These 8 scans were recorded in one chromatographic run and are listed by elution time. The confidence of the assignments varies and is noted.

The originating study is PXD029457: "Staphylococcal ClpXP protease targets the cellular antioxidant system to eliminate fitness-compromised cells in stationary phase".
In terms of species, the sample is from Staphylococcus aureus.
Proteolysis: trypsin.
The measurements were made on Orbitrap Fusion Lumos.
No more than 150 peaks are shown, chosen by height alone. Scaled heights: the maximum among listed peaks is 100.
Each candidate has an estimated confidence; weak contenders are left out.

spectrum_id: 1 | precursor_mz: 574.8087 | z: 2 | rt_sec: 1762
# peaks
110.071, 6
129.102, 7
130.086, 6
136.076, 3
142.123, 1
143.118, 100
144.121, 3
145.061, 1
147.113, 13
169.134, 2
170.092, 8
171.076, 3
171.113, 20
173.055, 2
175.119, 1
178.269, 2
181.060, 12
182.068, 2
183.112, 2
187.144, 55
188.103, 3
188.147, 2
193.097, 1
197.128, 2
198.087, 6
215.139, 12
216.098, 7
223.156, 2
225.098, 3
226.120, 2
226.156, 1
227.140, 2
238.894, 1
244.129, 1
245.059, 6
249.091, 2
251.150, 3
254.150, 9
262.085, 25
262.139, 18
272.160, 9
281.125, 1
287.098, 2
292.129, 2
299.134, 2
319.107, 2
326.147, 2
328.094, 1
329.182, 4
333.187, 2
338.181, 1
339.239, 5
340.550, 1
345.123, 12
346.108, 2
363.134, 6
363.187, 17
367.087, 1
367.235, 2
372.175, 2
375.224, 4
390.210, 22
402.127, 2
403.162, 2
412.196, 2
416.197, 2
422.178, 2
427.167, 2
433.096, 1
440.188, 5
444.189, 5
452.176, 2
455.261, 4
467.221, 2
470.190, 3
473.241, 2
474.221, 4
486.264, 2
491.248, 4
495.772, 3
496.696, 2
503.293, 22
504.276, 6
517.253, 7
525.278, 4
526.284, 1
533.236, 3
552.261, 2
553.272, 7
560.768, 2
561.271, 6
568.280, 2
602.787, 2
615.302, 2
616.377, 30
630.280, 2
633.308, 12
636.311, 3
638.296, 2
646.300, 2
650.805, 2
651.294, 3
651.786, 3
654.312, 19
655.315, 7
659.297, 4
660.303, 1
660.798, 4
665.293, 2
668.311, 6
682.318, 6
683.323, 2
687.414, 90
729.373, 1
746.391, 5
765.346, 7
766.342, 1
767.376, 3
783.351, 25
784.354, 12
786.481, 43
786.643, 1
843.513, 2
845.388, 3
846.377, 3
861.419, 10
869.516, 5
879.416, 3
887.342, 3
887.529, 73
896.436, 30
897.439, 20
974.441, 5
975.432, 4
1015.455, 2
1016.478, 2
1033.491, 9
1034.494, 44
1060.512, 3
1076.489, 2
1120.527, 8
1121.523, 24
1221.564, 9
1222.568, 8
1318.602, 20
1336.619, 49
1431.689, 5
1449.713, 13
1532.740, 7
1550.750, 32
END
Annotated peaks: 175.119 -> y1, 333.187 -> y3, 390.210 -> y4, 503.293 -> y5, 616.377 -> y6, 687.414 -> y7, 786.481 -> y8, 887.529 -> y9, 262.085 -> b2, 363.134 -> b3, 533.236 -> b5, 486.264 -> y5-NH3, 869.516 -> y9-H2O, 198.087 -> b2-CH4SO, 245.059 -> b2-NH3, 299.134 -> b3-CH4SO, 345.123 -> b3-H2O, 346.108 -> b3-NH3, 444.189 -> b4-H2O, 216.098 -> int GTG, 329.182 -> int IGTG
Sequences that fit:
1) NM[Oxidation]TVAIIGTGR, very strong
Further peaks fit a co-eluting peptide: GITINTSHIEYQTDK/3 at m/z 573.96, with 147.113 -> y1, 171.113 -> b2, 262.139 -> y2, 272.160 -> b3, 363.187 -> y3, 491.248 -> y4, 654.312 -> y5, 783.351 -> y6, 896.436 -> y7, 1033.491 -> y8, 1120.527 -> y9

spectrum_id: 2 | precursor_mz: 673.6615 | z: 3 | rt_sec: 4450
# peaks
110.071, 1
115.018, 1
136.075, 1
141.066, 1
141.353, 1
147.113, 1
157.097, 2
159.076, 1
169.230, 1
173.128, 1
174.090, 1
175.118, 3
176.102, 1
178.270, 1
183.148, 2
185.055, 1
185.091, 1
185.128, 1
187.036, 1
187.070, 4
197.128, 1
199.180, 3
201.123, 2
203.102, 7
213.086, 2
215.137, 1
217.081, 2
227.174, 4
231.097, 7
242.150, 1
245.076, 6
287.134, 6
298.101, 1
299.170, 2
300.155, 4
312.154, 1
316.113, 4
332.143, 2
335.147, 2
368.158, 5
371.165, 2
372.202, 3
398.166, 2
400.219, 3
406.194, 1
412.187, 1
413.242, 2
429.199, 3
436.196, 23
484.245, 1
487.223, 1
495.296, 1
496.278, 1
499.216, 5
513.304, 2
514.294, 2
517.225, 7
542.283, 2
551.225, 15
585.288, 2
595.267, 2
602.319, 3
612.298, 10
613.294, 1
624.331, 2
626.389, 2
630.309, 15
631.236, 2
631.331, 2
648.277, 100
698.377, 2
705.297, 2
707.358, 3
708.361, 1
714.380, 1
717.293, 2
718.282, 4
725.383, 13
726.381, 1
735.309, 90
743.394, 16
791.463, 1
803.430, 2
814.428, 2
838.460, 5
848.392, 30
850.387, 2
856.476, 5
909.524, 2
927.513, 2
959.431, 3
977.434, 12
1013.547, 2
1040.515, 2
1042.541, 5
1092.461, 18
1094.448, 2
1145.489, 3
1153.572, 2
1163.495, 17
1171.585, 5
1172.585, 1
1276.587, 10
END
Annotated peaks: 175.118 -> y1, 335.147 -> y2, 436.196 -> y3, 551.225 -> y4, 648.277 -> y5, 735.309 -> y6, 368.158 -> y6^2+, 848.392 -> y7, 977.434 -> y8, 1092.461 -> y9, 1163.495 -> y10, 1276.587 -> y11, 231.097 -> b2, 332.143 -> b3, 517.225 -> b5, 630.309 -> b6, 743.394 -> b7, 856.476 -> b8, 927.513 -> b9, 1042.541 -> b10, 1171.585 -> b11, 717.293 -> y6-H2O, 718.282 -> y6-NH3, 959.431 -> y8-H2O, 1145.489 -> y10-H2O, 213.086 -> b2-H2O, 499.216 -> b5-H2O, 612.298 -> b6-H2O, 725.383 -> b7-H2O, 838.460 -> b8-H2O, 1153.572 -> b11-H2O, 203.102 -> a2, 141.066 -> int TG-H2O, 157.097 -> int SP-CO, 159.076 -> int TG, 173.128 -> int IS-CO, 185.091 -> int SP, 185.128 -> int LA, 187.070 -> int AD, 199.180 -> int IL-CO, 201.123 -> int IS, 217.081 -> int DT, 227.174 -> int IL, 242.150 -> int QI, 245.076 -> int DE, 287.134 -> int TGQ, 298.101 -> int ADE-H2O, 299.170 -> int GQI, 300.155 -> int LAD, 316.113 -> int ADE, 400.219 -> int TGQI, 413.242 -> int LLAD, 429.199 -> int LADE, 726.381 -> b7-H2O iso1, 1172.585 -> b11 iso1
Sequences that fit:
1) TETGQILLADEISPDTC[Carbamidomethyl]R, very strong

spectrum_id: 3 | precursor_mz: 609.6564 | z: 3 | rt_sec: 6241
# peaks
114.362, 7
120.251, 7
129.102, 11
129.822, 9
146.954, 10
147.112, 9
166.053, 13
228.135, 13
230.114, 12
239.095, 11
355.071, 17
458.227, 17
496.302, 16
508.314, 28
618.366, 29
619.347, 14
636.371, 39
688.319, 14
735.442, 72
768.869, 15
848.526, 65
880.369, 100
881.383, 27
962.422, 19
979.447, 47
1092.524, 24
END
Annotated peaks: 147.112 -> y1, 508.314 -> y4, 636.371 -> y5, 735.442 -> y6, 848.526 -> y7, 458.227 -> b4, 880.369 -> b8, 979.447 -> b9, 1092.524 -> b10, 129.102 -> y1-H2O, 618.366 -> y5-H2O, 619.347 -> y5-NH3, 962.422 -> b9-NH3, 228.135 -> int VQ, 230.114 -> int QT
Sequences that fit:
1) DKVDYGSDVLVQTFLK, strong

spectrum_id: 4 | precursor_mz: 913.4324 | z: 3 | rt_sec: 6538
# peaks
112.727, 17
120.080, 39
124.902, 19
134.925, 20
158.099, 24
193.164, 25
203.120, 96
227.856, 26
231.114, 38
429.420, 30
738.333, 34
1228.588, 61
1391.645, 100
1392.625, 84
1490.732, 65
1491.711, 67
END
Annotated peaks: 1228.588 -> y11, 1391.645 -> y12, 1490.732 -> y13, 231.114 -> b2, 203.120 -> a2, 120.080 -> imm(F)
Sequences that fit:
1) MVFNDWEINVVYSGEHEVVTNEK, weak

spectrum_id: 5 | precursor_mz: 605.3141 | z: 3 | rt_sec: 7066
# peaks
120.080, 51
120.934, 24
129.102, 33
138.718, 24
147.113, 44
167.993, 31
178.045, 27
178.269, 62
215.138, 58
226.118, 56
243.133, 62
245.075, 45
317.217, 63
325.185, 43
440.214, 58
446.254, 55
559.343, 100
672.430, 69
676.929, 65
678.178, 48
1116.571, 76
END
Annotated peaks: 147.113 -> y1, 317.217 -> y3, 446.254 -> y4, 559.343 -> y5, 672.430 -> y6, 1116.571 -> y10, 243.133 -> b2, 129.102 -> y1-H2O, 215.138 -> a2, 226.118 -> int PQ, 245.075 -> int DE, 325.185 -> int PQV, 440.214 -> int PQVD
Sequences that fit:
1) LEMPQVDEAELLEGLK, strong

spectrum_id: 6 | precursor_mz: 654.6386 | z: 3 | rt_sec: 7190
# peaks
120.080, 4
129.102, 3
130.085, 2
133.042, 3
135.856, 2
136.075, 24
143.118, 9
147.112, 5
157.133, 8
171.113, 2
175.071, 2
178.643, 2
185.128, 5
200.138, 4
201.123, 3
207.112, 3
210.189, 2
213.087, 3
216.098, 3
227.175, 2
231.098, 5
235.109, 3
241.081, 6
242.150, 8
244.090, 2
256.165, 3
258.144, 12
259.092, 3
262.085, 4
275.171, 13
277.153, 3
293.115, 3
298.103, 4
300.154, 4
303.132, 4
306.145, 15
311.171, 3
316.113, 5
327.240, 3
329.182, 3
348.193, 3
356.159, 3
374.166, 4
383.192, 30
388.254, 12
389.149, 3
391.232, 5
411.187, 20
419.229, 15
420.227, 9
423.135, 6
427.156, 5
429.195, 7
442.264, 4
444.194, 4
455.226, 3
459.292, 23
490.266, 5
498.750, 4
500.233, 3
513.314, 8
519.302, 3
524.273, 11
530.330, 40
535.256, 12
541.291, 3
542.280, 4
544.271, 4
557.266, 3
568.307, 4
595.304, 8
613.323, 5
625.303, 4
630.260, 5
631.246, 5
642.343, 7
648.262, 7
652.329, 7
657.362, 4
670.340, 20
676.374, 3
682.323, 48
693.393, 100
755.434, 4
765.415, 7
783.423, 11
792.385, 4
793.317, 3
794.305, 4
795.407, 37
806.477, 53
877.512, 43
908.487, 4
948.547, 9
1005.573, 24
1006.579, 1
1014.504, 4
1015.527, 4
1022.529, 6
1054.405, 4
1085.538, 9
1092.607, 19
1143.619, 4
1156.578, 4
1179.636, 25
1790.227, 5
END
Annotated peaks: 147.112 -> y1, 420.227 -> y3, 535.256 -> y4, 682.323 -> y5, 795.407 -> y6, 908.487 -> y7, 1022.529 -> y8, 262.085 -> b2, 648.262 -> b6, 1054.405 -> b9, 129.102 -> y1-H2O, 130.085 -> y1-NH3, 444.194 -> b4-H2O, 630.260 -> b6-H2O, 631.246 -> b6-NH3, 793.317 -> b7-H2O, 794.305 -> b7-NH3, 120.080 -> imm(F), 133.042 -> imm(C(cam)), 136.075 -> imm(Y)
Sequences that fit:
1) M[Oxidation]NTVDAYENLLFDC[Carbamidomethyl]LK, very strong
Further peaks fit a co-eluting peptide: EEGILAGISSGAAIYAAIQK/3 at m/z 654.69, with 259.092 -> b2, 275.171 -> y2, 316.113 -> b3, 388.254 -> y3, 429.195 -> b4, 459.292 -> y4, 530.330 -> y5, 542.280 -> b5, 670.340 -> b7, 693.393 -> y6, 783.423 -> b8, 806.477 -> y7, 877.512 -> y8, 948.547 -> y9, 1005.573 -> y10, 1014.504 -> b11, 1085.538 -> b12, 1092.607 -> y11, 1156.578 -> b13, 1179.636 -> y12

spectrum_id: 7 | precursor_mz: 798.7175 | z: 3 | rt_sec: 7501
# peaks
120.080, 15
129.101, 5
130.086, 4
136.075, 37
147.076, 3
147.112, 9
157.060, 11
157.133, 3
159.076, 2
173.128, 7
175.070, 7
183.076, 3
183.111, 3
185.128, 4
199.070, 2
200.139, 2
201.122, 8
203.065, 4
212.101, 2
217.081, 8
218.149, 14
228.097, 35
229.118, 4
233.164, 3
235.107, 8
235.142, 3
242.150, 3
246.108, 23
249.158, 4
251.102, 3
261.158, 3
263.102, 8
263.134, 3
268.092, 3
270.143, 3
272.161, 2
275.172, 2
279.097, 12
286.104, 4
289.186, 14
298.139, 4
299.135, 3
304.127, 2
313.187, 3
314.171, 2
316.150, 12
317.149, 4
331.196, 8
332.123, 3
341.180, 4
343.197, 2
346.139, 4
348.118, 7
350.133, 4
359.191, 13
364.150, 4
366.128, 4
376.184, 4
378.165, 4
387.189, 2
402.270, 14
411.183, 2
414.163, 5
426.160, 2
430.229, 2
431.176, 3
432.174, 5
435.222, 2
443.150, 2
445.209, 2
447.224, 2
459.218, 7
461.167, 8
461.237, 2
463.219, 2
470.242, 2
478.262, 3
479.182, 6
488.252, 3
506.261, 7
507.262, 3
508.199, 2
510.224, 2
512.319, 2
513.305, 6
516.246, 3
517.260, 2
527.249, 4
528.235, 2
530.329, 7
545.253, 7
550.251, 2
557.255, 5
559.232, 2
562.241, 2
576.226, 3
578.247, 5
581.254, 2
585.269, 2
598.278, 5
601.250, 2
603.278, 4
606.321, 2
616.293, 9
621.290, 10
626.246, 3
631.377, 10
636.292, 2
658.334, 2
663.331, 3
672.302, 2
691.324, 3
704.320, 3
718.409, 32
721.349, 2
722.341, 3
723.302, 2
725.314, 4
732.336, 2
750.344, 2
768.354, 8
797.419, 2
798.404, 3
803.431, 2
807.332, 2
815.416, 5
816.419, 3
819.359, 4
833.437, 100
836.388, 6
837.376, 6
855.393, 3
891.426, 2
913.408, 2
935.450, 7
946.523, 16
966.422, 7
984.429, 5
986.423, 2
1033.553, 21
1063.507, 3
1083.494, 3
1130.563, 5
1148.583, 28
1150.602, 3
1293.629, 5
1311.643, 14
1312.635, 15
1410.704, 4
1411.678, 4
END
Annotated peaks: 147.112 -> y1, 218.149 -> y2, 289.186 -> y3, 402.270 -> y4, 530.329 -> y5, 631.377 -> y6, 718.409 -> y7, 833.437 -> y8, 946.523 -> y9, 1033.553 -> y10, 1148.583 -> y11, 1311.643 -> y12, 1410.704 -> y13, 175.070 -> b2, 246.108 -> b3, 359.191 -> b4, 506.261 -> b5, 621.290 -> b6, 768.354 -> b7, 855.393 -> b8, 984.429 -> b9, 1083.494 -> b10, 129.101 -> y1-H2O, 130.086 -> y1-NH3, 200.139 -> y2-H2O, 201.122 -> y2-NH3, 272.161 -> y3-NH3, 513.305 -> y5-NH3, 815.416 -> y8-H2O, 1130.563 -> y11-H2O, 1293.629 -> y12-H2O, 157.060 -> b2-H2O, 228.097 -> b3-H2O, 341.180 -> b4-H2O, 488.252 -> b5-H2O, 603.278 -> b6-H2O, 750.344 -> b7-H2O, 837.376 -> b8-H2O, 966.422 -> b9-H2O, 147.076 -> a2, 331.196 -> a4, 478.262 -> a5, 157.133 -> int AL-CO, 159.076 -> int SA, 185.128 -> int AL, 199.070 -> int SE-H2O, 203.065 -> int DS, 217.081 -> int SE, 229.118 -> int EV, 233.164 -> int LF-CO, 235.107 -> int FS, 242.150 -> int QL, 251.102 -> int YD-CO, 261.158 -> int LF, 263.102 -> int FD, 279.097 -> int YD, 298.139 -> int SEV-H2O, 313.187 -> int QLA, 316.150 -> int SEV, 332.123 -> int DFS-H2O, 343.197 -> int TQL, 346.139 -> int FSE-H2O, 348.118 -> int YDS-H2O, 350.133 -> int DFS, 364.150 -> int FSE, 366.128 -> int YDS, 376.184 -> int LFD, 378.165 -> int VYD, 430.229 -> int STQL, 431.176 -> int DSID, 432.174 -> int DSTQ, 447.224 -> int ALFD, 463.219 -> int FSEV, 120.080 -> imm(F), 136.075 -> imm(Y), 507.262 -> b5 iso1, 816.419 -> y8-H2O iso1
Sequences that fit:
1) SSALFDFSEVYDSIDSTQLAAK, very strong

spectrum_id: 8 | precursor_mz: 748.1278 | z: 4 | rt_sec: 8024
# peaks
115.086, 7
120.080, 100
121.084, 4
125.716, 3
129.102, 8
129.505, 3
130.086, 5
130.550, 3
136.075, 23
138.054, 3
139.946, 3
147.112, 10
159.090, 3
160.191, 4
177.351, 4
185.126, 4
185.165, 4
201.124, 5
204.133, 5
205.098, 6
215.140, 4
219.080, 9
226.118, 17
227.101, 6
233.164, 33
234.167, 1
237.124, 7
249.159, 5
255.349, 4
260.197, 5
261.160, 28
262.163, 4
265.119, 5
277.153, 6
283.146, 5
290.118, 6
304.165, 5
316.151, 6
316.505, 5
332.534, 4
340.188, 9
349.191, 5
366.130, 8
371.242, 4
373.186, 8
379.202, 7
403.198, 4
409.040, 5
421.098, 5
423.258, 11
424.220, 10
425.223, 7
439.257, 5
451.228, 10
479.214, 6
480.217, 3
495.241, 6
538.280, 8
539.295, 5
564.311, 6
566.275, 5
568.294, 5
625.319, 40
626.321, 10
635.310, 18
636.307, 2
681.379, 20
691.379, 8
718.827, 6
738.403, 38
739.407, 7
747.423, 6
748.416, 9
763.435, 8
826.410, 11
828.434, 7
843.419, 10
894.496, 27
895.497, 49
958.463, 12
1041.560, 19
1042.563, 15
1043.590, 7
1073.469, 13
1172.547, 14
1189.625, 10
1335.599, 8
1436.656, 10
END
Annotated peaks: 147.112 -> y1, 204.133 -> y2, 635.310 -> y7, 843.419 -> y9, 1073.469 -> y11, 1172.547 -> y12, 1335.599 -> y13, 1436.656 -> y14, 718.827 -> y14^2+, 340.188 -> b3, 681.379 -> b6, 129.102 -> y1-H2O, 130.086 -> y1-NH3, 439.257 -> int PEIV, 479.214 -> int TYVD, 568.294 -> int PEIVE, 120.080 -> imm(F), 136.075 -> imm(Y), 121.084 -> imm(F) iso1, 480.217 -> int TYVD iso1, 636.307 -> y7 iso1
Sequences that fit:
1) LPEIVEIAEEFGLLTYVDDAHGSGVMGK, strong
Further peaks fit a co-eluting peptide: LFYLAM[Oxidation]APQFFGVISDYLK/3 at m/z 747.06, with 260.197 -> y2, 261.160 -> b2, 423.258 -> y3, 424.220 -> b3, 625.319 -> y5, 738.403 -> y6, 894.496 -> y8, 1041.560 -> y9